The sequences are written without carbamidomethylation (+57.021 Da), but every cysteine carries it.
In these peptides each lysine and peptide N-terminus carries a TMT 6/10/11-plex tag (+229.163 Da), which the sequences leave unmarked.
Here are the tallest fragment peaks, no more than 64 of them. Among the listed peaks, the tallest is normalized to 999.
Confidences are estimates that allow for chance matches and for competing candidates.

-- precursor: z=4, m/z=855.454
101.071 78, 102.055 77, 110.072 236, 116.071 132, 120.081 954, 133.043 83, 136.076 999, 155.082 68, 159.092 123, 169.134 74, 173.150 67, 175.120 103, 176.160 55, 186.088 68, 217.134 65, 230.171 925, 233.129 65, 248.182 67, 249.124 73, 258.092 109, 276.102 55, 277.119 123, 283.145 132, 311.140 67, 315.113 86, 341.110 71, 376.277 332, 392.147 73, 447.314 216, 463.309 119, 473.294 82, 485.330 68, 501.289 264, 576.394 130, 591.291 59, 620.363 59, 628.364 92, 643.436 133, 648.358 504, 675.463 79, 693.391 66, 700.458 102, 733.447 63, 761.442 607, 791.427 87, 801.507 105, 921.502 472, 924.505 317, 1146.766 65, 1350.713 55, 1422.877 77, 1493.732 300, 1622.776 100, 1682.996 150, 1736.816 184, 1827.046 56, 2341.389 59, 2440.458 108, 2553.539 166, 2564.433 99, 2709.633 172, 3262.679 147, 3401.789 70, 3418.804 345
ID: SGYRIDFYFDENPYFENKVLSK, probability 0.99
PTMs: only the fixed ones
Molecular formula: C152[13C]12H239N32[15N]3O44
Monoisotopic mass: 3417.7854 Da
Explained intensity: 49%
Cleavages seen: 11 of 21
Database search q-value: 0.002
From protein: Protein SET (SET, Q01105)
Position in protein: 133-154
Observed mass: 3417.787 Da
Peak identities:
Imm-Y	136.076
Imm-F	120.081
tag ion	230.171
b6	921.502
prec	3418.804
y1	376.277
b10	1493.732
b12	1736.816
y10	1682.996
y3	576.394
y2	463.309
b11	1622.776
y4	675.463
y8	1422.877
Imm-E	102.055
internal FDE	392.147
b4	693.391
y6	1146.766

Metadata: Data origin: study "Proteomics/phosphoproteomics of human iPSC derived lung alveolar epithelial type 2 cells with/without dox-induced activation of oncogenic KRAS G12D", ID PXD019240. Sample species: Homo sapiens. Recorded for this sample: strain: iPSC line with NKX2-1 GFP and SFTPC tdTomato reporters; material: iPSC-derived alveolar epithelial type 2 cells; genotype: doxycycline-inducible KRAS G12D in AAVS1; extract: whole proteome; tmt mix: doxycycline vs vehicle. The peptides result from digestion with trypsin. Note that the instrument was Q Exactive HF-X. Processing: isotope clusters collapsed and converted to charge 1; other peaks left as measured.